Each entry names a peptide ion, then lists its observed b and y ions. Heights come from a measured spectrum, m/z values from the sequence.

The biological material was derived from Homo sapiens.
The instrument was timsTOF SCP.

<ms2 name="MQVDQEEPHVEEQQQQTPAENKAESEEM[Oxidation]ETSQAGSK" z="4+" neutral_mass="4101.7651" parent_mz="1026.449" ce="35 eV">
<mz>260.106 291.166 359.175 474.202 490.262 678.342 731.303 790.338 860.345 1032.950 1094.457</mz>
<int>0.70 0.91 0.87 0.71 0.13 1.00 0.55 0.67 0.67 0.22 0.38</int>
<annotation>"b2" "y3" "b3" "b4" "y5" "y7" "b6" "b13(2+)" "b7" "b17(2+)" "b9"</annotation>
</ms2>

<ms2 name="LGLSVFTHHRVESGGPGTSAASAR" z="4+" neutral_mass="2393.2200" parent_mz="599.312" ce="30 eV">
<mz>333.188 404.225 475.262 562.294 663.342 688.875 720.363 789.413 855.472 866.450 916.974</mz>
<int>0.49 0.54 0.68 0.92 0.46 1.00 0.76 0.91 0.50 0.49 0.42</int>
<annotation>"y3" "y4" "y5" "y6" "y7" "b12(2+)" "y8" "b15(2+)" "b8" "b17(2+)" "b18(2+)"</annotation>
</ms2>

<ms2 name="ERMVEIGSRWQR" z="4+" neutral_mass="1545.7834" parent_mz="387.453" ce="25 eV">
<mz>286.151 395.209 417.191 451.751 489.257 516.260 516.273 645.302 758.387</mz>
<int>0.47 0.43 0.46 0.41 0.62 0.19 1.00 0.42 0.36</int>
<annotation>"b2" "y6(2+)" "b3" "y7(2+)" "y3" "b4" "y8(2+)" "b5" "b6"</annotation>
</ms2>

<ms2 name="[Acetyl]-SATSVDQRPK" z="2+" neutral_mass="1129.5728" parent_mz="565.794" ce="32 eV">
<mz>244.166 302.135 389.167 400.267 488.235 528.325 643.352 742.421 829.453 887.422 930.500 1001.537</mz>
<int>0.15 0.32 0.25 0.22 0.24 0.74 0.84 1.00 0.62 0.25 0.36 0.19</int>
<annotation>"y2" "b3" "b4" "y3" "b5" "y4" "y5" "y6" "y7" "b8" "y8" "y9"</annotation>
</ms2>

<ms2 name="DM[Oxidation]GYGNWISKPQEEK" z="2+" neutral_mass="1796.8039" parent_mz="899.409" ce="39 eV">
<mz>483.154 630.309 840.298 845.436 953.382 1040.414</mz>
<int>0.65 0.29 0.41 1.00 0.91 0.71</int>
<annotation>"b4" "y5" "b7" "y7" "b8" "b9"</annotation>
</ms2>

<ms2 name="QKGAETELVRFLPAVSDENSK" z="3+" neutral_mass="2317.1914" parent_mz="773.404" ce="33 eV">
<mz>257.161 348.188 473.727 477.230 514.262 592.257 679.289 686.883 731.388 744.352 820.462 902.976 946.448 1031.526 1086.550</mz>
<int>0.47 0.20 0.10 1.00 0.54 0.54 0.39 0.79 0.40 0.39 0.42 0.43 0.25 0.56 0.05</int>
<annotation>"b2" "y3" "y9(2+)" "y4" "b5" "y5" "y6" "b12(2+)" "y13(2+)" "b7" "b15(2+)" "y16(2+)" "y9" "y19(2+)" "b20(2+)"</annotation>
</ms2>

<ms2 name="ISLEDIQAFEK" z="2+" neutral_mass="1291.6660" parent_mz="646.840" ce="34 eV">
<mz>201.123 423.224 443.250 494.261 558.277 622.320 671.361 735.404 799.420 850.430 979.473 1092.557 1179.589</mz>
<int>0.73 0.79 0.89 1.00 0.48 0.70 0.59 0.72 0.67 0.96 0.86 0.39 0.42</int>
<annotation>"b2" "y3" "b4" "y4" "b5" "y5" "b6" "y6" "b7" "y7" "y8" "y9" "y10"</annotation>
</ms2>

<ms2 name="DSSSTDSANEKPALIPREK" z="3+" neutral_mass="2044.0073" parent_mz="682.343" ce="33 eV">
<mz>462.287 478.178 526.335 529.309 593.205 610.257 642.393 647.878 683.396 751.274 755.477 784.426 826.515 834.949 878.465 921.981 923.567 965.497 994.360</mz>
<int>0.30 1.00 0.74 0.86 0.65 0.77 0.37 0.54 0.52 0.73 0.50 0.94 0.41 0.67 0.79 0.80 0.50 0.84 0.70</int>
<annotation>"y8(2+)" "b5" "y9(2+)" "y4" "b6" "b12(2+)" "y5" "y11(2+)" "y12(2+)" "b8" "y6" "y14(2+)" "y7" "y15(2+)" "y16(2+)" "y17(2+)" "y8" "y18(2+)" "b10"</annotation>
</ms2>

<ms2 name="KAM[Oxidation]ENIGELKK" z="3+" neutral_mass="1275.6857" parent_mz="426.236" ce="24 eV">
<mz>347.175 388.292 476.217 517.334 574.356 590.260 687.440 703.344</mz>
<int>1.00 0.65 0.55 0.82 0.52 0.49 0.37 0.41</int>
<annotation>"b3" "y3" "b4" "y4" "y5" "b5" "y6" "b6"</annotation>
</ms2>

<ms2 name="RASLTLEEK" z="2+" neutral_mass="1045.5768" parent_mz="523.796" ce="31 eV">
<mz>276.155 405.198 428.262 518.282 529.309 619.330 642.393 771.436 819.446 900.479</mz>
<int>0.52 0.18 0.34 0.22 0.53 0.36 1.00 0.74 0.27 0.14</int>
<annotation>"y2" "y3" "b4" "y4" "b5" "y5" "b6" "b7" "y7" "b8"</annotation>
</ms2>